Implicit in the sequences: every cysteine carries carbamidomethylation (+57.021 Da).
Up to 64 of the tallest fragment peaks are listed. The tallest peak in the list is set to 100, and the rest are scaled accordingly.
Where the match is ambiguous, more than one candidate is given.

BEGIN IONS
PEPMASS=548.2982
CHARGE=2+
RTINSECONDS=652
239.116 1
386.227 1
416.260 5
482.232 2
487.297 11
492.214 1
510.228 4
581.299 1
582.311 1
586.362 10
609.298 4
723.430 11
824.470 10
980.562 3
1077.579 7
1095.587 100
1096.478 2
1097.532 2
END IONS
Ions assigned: y4 (416.260), a5 (482.232), y5 (487.297), b5-H2O (492.214), b5 (510.228), a6 (581.299), y6 (586.362), b6 (609.298), y7 (723.430), y8 (824.470), y10 (980.562), precursor (1095.587)
Best match: DGVTHVAGLAR [high, 99%]
Matched intensity: 92%
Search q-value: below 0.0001
Protein: AsmA-like C-terminal domain-containing protein (Amuc_1323, B2UKM4)
Residues: 298-308
Observed mass: 1094.582 Da
Order not shown by the fragments: G2-V3, G8-R11

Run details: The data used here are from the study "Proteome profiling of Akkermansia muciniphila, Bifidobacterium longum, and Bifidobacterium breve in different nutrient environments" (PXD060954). The sample was prepared from Akkermansia muciniphila ATCC BAA-835. The sample: strain: ATCC BAA-835; treatment: monoculture; medium: BHI base medium; material: cell pellet; time: 24 h. Protease for the digest: trypsin. Acquisition instrument: timsTOF Pro.